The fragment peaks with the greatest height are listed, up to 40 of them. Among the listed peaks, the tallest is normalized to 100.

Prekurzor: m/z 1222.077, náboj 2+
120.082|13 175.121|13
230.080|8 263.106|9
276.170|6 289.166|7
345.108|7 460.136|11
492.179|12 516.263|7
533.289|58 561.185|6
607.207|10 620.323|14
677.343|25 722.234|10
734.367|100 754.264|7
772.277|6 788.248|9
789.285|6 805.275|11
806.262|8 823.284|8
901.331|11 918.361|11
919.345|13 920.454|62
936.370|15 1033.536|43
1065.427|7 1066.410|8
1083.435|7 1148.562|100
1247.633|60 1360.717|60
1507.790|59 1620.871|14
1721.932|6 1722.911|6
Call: FDNDDDTLFLVDLWGGSPFNR
Est. probability: 99%
PTMs: none; Molecular formula: C111H155N27O36; Explained intensity: 93%; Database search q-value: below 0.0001
Fragment annotation: 120.082 [imm. F] | 175.121 [y1] | 230.080 [int(DN)] | 263.106 [b2] | 289.166 [y2] | 345.108 [int(DND)] | 460.136 [int(DNDD)] | 492.179 [b4] | 516.263 [y4-NH3] | 533.289 [y4] | 607.207 [b5] | 620.323 [y5] | 677.343 [y6] | 722.234 [b6] | 734.367 [y7] | 805.275 [b7-H2O] | 806.262 [b7-NH3] | 823.284 [b7] | 918.361 [b8-H2O] | 919.345 [b8-NH3] | 920.454 [y8] | 936.370 [b8] | 1033.536 [y9] | 1065.427 [b9-H2O] | 1066.410 [b9-NH3] | 1083.435 [b9] | 1148.562 [y10] | 1247.633 [y11] | 1360.717 [y12] | 1507.790 [y13] | 1620.871 [y14] | 1721.932 [y15]

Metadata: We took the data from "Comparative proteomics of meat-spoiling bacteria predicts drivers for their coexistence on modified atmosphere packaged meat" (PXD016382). Sample details: material: bacterial cells; medium: meat simulation medium; time: exponential growth phase. Digestion was done with trypsin. Instrument: Q Exactive HF-X; fragmentation: HCD.